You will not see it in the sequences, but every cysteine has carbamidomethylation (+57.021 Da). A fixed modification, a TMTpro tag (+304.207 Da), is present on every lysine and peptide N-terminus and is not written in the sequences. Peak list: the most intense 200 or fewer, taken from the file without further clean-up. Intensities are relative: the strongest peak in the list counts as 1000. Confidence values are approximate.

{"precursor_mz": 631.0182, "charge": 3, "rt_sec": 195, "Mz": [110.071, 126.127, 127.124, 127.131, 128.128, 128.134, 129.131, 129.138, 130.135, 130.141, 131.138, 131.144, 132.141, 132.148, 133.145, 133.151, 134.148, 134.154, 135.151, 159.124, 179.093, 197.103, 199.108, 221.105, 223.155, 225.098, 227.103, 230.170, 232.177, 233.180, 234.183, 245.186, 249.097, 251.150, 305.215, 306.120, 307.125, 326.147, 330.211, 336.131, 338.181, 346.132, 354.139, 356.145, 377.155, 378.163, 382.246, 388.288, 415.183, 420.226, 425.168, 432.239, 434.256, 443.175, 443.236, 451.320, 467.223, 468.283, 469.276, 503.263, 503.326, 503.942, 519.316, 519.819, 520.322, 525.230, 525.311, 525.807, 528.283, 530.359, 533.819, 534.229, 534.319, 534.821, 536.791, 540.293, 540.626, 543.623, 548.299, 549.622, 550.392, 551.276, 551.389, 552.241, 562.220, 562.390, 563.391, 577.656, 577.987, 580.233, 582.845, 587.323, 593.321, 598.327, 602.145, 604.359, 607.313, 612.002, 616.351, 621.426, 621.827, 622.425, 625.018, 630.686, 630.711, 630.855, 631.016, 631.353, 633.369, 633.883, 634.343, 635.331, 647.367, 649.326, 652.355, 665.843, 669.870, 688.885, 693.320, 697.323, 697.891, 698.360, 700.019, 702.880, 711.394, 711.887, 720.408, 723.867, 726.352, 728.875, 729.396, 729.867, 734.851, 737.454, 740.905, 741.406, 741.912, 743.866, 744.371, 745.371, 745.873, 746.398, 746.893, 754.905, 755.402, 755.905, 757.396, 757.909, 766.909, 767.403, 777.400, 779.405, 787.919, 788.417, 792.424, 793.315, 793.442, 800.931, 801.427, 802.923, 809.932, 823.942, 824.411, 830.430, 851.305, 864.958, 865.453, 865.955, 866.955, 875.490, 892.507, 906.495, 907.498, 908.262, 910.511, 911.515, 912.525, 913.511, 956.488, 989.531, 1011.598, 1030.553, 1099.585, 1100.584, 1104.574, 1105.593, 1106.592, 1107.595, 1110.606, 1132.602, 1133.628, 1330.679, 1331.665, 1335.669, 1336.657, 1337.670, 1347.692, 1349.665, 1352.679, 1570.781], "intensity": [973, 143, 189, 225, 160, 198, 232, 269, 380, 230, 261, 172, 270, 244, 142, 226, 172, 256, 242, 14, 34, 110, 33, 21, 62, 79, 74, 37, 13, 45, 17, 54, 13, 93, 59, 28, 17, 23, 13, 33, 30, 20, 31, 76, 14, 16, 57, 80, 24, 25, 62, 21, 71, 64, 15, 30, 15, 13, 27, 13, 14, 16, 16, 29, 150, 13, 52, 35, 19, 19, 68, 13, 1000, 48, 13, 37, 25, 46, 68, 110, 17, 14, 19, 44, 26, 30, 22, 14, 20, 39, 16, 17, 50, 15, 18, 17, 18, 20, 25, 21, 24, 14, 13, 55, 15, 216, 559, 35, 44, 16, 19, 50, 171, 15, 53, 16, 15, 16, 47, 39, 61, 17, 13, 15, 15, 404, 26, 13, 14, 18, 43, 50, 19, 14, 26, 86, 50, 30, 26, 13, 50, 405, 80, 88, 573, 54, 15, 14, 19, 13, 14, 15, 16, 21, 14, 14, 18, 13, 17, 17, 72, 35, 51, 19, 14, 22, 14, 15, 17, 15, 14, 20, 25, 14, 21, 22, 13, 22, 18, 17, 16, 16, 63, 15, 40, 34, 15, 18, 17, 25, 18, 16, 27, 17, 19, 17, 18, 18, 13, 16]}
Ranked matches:
#1 ENSKPEESHLL (almost certain)
Modifications: only the fixed ones; Formula: C70[13C]14H137N17[15N]4O27; Precursor error: -0.9 ppm; Bond coverage: 9 of 10; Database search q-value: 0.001; Species: Homo sapiens; Neutral mass: 1890.033 Da; Termini: one end was not made by the enzyme; Order taken from the database: none
Annotated peaks:
245.186: y2
382.246: y3
469.276: y4
824.411: y7
729.396: y10 2+
434.256: b1
548.299: b2
635.331: b3
534.319: b4 2+
582.845: b5 2+
647.367: b6 2+
711.887: b7 2+
755.402: b8 2+
525.311: b4-H2O 2+
702.880: b7-H2O 2+
746.398: b8-H2O 2+
625.018: prec-H2O 3+
631.016: prec 3+
197.103: internal SH-CO
199.108: internal PE-CO
223.155: internal HL-CO
225.098: internal SH
227.103: internal PE
251.150: internal HL
336.131: internal ESH-H2O
338.181: internal SHL
354.139: internal ESH
356.145: internal PEE
443.175: internal PEES
467.223: internal ESHL
530.359: internal KP
580.233: internal PEESH
693.320: internal PEESHL
110.071: imm H
305.215: cleaved tag
126.127: tag reporter
127.124: tag reporter
127.131: tag reporter
128.128: tag reporter
128.134: tag reporter
129.131: tag reporter
129.138: tag reporter
130.135: tag reporter
130.141: tag reporter
131.138: tag reporter
131.144: tag reporter
132.141: tag reporter
132.148: tag reporter
133.145: tag reporter
133.151: tag reporter
134.148: tag reporter
134.154: tag reporter
135.151: tag reporter
534.821: b4 2+ iso1
631.353: prec 3+ iso1
746.893: b8-H2O 2+ iso1
755.905: b8 2+ iso1

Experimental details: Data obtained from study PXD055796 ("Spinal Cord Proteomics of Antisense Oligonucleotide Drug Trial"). Species sampled: Homo sapiens. The sample: run type: fraction series; material: spinal cord tissue; extract: high-pH reversed-phase peptide fraction; fraction: 55. Digestion enzyme: trypsin. Instrument: Orbitrap Astral; fragmentation: HCD.